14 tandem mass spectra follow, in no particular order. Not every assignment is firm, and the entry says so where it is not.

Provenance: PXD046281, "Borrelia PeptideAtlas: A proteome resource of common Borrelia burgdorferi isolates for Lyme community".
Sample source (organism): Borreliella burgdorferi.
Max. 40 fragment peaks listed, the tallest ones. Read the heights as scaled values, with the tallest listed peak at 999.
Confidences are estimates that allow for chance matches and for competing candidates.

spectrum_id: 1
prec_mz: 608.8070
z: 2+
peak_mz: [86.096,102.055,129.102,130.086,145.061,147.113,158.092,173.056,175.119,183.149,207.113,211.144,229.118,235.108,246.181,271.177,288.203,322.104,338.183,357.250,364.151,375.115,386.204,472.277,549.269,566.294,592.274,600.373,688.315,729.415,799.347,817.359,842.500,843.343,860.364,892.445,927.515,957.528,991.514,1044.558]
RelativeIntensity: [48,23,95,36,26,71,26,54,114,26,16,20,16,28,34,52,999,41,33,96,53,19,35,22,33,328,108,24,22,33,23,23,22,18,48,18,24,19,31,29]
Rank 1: (+42.01)-ESDLEKDPIK picked at isotope +1 (99%)
Modifications: acetylation on the N-terminus
Matched peaks: [(147.113, "y1"), (357.250, "y3"), (472.277, "y4"), (600.373, "y5"), (729.415, "y6"), (842.500, "y7"), (957.528, "y8"), (1044.558, "y9"), (129.102, "y1-H2O"), (130.086, "y1-NH3"), (86.096, "L/I immonium"), (102.055, "E immonium")]

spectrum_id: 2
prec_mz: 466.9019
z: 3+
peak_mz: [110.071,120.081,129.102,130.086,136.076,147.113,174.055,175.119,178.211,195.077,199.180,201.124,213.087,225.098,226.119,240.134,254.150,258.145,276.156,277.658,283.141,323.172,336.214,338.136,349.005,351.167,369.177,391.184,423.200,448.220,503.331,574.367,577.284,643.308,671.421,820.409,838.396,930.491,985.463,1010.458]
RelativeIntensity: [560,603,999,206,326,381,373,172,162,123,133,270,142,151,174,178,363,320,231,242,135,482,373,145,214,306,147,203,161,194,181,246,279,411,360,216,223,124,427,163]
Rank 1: LN(+0.98)GKFNFSVDEK (99%)
Modifications: deamidation on N2
Matched peaks: [(147.113, "y1"), (276.156, "y2"), (391.184, "y3"), (577.284, "y5"), (838.396, "y7"), (985.463, "y8"), (643.308, "y11^2"), (129.102, "y1-H2O"), (130.086, "y1-NH3"), (201.124, "a2"), (258.145, "a3"), (448.220, "int N(+0.98)GKF"), (120.081, "F immonium")]

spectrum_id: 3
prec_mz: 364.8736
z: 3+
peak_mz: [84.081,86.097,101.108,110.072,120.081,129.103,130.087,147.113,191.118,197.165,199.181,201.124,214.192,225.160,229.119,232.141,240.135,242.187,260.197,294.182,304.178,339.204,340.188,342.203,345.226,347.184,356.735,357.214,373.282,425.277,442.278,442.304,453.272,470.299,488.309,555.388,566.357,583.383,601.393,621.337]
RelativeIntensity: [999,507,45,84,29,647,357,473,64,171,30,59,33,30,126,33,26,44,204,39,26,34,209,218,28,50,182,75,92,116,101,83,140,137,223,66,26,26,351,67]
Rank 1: not identified

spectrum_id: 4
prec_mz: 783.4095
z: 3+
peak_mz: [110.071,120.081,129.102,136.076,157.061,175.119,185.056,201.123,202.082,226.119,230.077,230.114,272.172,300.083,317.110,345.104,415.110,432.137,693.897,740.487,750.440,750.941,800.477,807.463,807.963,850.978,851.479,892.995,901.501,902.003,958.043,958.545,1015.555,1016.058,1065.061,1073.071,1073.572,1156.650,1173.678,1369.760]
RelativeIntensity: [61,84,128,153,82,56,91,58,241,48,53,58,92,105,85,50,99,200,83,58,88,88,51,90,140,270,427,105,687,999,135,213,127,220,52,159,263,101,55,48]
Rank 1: unassigned

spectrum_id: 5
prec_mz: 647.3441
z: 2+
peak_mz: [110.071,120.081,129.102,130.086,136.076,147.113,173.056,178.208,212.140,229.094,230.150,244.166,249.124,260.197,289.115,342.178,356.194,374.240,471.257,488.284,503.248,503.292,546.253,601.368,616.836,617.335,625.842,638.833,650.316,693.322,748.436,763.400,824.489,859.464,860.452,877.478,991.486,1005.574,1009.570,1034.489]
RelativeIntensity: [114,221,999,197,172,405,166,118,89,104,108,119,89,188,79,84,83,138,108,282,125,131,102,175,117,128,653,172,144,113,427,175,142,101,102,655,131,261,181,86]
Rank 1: (+42.01)-SGTKEFINNLK picked at isotope +1 (90%)
Modifications: acetylation on the N-terminus
Matched peaks: [(147.113, "y1"), (260.197, "y2"), (374.240, "y3"), (488.284, "y4"), (601.368, "y5"), (748.436, "y6"), (877.478, "y7"), (1005.574, "y8"), (503.292, "y8^2"), (129.102, "y1-H2O"), (130.086, "y1-NH3"), (471.257, "y4-NH3"), (859.464, "y7-H2O"), (860.452, "y7-NH3"), (212.140, "int TK-H2O"), (229.094, "int NN"), (230.150, "int TK"), (342.178, "int INN"), (120.081, "F immonium")]

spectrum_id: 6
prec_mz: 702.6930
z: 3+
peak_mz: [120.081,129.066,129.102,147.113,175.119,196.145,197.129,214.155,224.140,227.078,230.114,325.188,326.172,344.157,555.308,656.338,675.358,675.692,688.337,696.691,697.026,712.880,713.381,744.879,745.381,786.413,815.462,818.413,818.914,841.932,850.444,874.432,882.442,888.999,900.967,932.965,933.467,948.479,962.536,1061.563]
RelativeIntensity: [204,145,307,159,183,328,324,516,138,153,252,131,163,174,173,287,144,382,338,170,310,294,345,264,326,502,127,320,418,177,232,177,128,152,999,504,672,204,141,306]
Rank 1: not identified

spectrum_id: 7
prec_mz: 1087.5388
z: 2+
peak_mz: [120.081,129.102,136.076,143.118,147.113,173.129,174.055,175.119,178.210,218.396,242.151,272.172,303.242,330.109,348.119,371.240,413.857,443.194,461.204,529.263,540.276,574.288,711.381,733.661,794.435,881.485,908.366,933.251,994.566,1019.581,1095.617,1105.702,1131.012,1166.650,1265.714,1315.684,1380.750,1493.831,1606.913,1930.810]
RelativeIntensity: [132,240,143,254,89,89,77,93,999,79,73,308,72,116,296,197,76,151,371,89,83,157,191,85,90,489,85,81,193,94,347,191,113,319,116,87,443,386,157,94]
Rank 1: no peptide assigned

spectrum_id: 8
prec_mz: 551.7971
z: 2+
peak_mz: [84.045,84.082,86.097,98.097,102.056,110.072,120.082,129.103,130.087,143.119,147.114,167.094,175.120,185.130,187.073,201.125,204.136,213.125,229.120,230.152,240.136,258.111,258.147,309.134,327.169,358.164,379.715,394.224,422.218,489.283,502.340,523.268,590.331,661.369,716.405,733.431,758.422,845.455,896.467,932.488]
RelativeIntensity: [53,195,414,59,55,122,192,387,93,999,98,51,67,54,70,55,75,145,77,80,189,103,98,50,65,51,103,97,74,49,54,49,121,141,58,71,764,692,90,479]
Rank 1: not identified

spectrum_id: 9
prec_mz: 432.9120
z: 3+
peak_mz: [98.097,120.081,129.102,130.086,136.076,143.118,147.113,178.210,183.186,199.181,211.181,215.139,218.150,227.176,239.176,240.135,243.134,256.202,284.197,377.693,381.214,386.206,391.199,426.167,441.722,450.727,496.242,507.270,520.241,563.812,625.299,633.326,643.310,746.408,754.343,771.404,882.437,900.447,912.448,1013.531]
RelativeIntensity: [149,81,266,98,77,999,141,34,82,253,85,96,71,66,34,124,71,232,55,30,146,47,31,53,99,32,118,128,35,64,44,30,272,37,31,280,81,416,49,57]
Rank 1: unassigned

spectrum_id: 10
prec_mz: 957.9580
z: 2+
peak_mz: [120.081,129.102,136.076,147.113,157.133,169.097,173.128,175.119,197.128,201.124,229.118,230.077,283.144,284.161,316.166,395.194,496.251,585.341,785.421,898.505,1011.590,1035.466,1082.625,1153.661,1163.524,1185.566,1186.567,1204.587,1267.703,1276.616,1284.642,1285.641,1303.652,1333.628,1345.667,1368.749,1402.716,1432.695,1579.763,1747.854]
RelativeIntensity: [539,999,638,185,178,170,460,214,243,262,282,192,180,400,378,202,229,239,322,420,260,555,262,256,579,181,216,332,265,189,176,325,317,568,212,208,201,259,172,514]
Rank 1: GGDDSN(+0.98)TNAAILAEYFKK (98%)
Modifications: deamidation on N6
Matched peaks: [(147.113, "y1"), (585.341, "y4"), (785.421, "y6"), (898.505, "y7"), (1011.590, "y8"), (1082.625, "y9"), (1153.661, "y10"), (1267.703, "y11"), (1368.749, "y12"), (230.077, "b3"), (129.102, "y1-H2O"), (120.081, "F immonium"), (136.076, "Y immonium")]

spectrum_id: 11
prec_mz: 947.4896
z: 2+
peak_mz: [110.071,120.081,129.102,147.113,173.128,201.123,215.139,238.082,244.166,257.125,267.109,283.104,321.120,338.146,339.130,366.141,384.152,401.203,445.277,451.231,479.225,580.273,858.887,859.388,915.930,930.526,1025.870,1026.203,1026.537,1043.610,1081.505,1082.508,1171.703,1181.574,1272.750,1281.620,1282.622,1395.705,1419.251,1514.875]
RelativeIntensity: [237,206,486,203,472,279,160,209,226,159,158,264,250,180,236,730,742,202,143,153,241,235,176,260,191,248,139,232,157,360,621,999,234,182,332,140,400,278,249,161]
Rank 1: no confident match

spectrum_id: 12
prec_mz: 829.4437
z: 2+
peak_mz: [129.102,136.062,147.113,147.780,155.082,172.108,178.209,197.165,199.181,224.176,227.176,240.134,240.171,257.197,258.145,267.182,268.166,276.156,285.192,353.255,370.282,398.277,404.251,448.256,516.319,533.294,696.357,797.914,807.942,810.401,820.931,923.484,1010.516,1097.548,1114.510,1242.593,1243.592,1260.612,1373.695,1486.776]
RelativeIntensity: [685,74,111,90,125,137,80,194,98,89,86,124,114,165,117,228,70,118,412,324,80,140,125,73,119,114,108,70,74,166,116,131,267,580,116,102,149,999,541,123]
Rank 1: unidentified

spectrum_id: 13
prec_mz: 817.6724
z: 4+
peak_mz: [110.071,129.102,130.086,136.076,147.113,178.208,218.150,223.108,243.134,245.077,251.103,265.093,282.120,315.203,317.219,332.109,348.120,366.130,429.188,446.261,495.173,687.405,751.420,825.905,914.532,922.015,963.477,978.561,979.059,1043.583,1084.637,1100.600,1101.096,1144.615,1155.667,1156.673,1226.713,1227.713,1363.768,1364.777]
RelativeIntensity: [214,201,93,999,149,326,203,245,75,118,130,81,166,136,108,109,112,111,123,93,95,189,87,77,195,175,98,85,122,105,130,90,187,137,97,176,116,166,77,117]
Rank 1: unknown

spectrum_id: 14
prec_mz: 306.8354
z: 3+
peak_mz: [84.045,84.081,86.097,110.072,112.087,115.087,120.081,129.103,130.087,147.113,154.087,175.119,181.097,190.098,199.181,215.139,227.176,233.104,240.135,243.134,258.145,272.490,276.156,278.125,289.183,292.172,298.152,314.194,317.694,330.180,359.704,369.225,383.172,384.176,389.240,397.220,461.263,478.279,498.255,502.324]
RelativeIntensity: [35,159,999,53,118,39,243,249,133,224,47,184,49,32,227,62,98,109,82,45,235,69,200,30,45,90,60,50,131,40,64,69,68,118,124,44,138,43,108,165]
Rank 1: (+42.01)-KMDLLEK (90%)
Modifications: acetylation on the N-terminus
Matched peaks: [(147.113, "y1"), (276.156, "y2"), (389.240, "y3"), (502.324, "y4"), (129.103, "y1-H2O"), (130.087, "y1-NH3"), (258.145, "y2-H2O"), (199.181, "int LL-CO"), (215.139, "int LE-CO"), (227.176, "int LL"), (243.134, "int LE"), (84.045, "E-H2O immonium"), (84.081, "K-NH3 immonium"), (86.097, "L/I immonium")]